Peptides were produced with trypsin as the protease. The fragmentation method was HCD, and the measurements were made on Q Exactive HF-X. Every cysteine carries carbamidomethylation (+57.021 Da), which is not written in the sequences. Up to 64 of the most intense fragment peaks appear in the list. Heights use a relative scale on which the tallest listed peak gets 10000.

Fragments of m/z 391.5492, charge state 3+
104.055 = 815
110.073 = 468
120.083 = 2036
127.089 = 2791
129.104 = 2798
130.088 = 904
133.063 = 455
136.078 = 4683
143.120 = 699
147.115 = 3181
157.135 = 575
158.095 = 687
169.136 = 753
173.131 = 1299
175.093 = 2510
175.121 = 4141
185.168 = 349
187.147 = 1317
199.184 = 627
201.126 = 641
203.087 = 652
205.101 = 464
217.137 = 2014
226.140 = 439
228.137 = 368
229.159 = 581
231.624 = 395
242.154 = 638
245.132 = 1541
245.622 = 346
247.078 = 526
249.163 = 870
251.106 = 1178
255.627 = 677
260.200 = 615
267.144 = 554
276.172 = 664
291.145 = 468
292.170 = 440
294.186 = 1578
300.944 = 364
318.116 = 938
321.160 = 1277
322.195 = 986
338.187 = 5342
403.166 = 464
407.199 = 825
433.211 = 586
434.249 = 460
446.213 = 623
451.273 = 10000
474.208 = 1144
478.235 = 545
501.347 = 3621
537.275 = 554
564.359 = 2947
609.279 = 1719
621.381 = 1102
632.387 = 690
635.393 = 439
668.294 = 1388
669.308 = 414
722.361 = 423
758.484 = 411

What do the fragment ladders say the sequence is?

The precursor sits at m/z 391.5492 with charge 3+, so the neutral mass is 1171.626 Da.

y series, C-terminal end first, starting from the mass of water plus a proton (19.018):
y1 175.121: +156.103 = R
y2 338.187: +163.066 = Y
y3 451.273: +113.086 = L/I
y4 564.359: +113.086 = L/I
y5 635.393: +71.034 = A
MH+ minus the last y ion: 537.24 = a stretch of undetermined residues

b ladder from the N-terminus, baseline proton = 1.007:
b2 292.170: +291.163 = a mass that would fit K + Y
b3 407.199: +115.029 = D
b5 609.279: +202.080 = a mass that would fit A + M, or T + T
b6 722.361: +113.082 = L/I
What remains between the final b ion and the whole peptide (MH+, less water)? 432.26 = a stretch of undetermined residues

b 407.199 plus y 635.393 differs from the neutral mass plus two protons by 131.05 = M

Reading, N- to C-terminus: <291.163>DMALLYR (unresolved stretches are given as masses). Read L as L or I.

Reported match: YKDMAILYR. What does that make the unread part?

Gap 291.163 -> YK (291.158)
Peptide mass: 1171.606 Da (calculated).

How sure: 98%
Explained peaks: 451.273 -> y3, 338.187 -> y2, 136.078 -> Y immonium, 175.121 -> y1, 564.359 -> y4, 175.093 -> int. MA-CO, 609.279 -> b5, 321.160 -> y2-NH3, 318.116 -> int. DMA, 407.199 -> b3, 104.055 -> M immonium, 158.095 -> y1-NH3, 203.087 -> int. MA, 446.213 -> int. KDMA, 247.078 -> int. DM, 434.249 -> y3-NH3, 292.170 -> b2, 226.140 -> y3++, 635.393 -> y5, 722.361 -> b6